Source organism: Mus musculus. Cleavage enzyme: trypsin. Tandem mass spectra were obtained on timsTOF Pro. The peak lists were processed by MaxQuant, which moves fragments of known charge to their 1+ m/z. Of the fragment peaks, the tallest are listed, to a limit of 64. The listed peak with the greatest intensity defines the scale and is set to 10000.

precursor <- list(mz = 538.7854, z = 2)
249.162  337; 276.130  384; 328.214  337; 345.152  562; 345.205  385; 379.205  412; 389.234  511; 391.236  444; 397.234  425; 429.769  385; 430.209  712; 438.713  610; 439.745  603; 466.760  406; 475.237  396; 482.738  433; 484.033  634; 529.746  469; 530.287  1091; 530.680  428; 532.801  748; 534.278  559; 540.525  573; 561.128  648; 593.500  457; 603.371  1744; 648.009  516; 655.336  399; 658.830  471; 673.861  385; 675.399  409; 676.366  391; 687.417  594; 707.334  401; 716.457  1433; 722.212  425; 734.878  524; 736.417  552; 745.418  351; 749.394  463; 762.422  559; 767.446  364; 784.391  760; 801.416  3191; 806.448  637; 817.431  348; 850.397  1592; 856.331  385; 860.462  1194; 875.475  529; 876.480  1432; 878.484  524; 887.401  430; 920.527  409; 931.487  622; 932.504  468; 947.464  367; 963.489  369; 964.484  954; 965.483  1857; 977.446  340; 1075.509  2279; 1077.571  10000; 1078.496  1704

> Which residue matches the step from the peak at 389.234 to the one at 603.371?
The gap amounts to 214.137; the matching residue is lysine (K) with hydroxyisobutyrylation at residue mass 214.132.

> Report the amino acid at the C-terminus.
Residue: lysine (K).

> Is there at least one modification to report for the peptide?
Affirmative: carbamidomethylation on C3 and hydroxyisobutyrylation on K5.

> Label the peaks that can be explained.
389.234: y3 +LEK, 603.371: y4 +K[hydroxyisobutyryl], 716.457: y5 +I, 876.480: y6 +C[Carbamidomethyl], 801.416: b6, 784.391: b6-NH3

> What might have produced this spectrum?
EAC[Carbamidomethyl]IK[hydroxyisobutyryl]LEK
Match confidence: 0.90

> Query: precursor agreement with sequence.
The m/z should be 538.7864 in theory, so the error is -1.9 ppm.